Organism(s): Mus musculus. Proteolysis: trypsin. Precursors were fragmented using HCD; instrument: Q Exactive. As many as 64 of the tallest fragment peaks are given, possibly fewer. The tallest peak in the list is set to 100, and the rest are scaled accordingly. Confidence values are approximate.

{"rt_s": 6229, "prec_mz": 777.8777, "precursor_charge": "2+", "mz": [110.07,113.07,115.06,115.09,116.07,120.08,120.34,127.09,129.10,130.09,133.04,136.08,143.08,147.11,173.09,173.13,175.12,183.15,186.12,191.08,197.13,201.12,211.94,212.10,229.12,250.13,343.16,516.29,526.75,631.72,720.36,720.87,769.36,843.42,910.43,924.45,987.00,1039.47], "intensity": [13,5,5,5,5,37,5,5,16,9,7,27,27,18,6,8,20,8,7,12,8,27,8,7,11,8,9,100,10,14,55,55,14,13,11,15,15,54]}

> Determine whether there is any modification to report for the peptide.
No, none.

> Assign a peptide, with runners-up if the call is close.
1. DLNFRMFDVGGQR [0.99]

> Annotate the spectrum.
516.29  y5
720.87  y12^2 isotope
720.36  y12^2
1039.47  b8
120.08  F immonium
201.12  a2
175.12  y1
769.36  p-NH3^2
229.12  b2
343.16  b3

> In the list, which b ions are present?
b2, b3 and b8.

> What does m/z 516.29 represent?
The peak at m/z 516.29 comes from y5, that is, the last 5 residues (VGGQR), charge 1+.

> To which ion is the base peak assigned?
That's y5 at m/z 516.29, in other words the last 5 residues (VGGQR), charge 1+.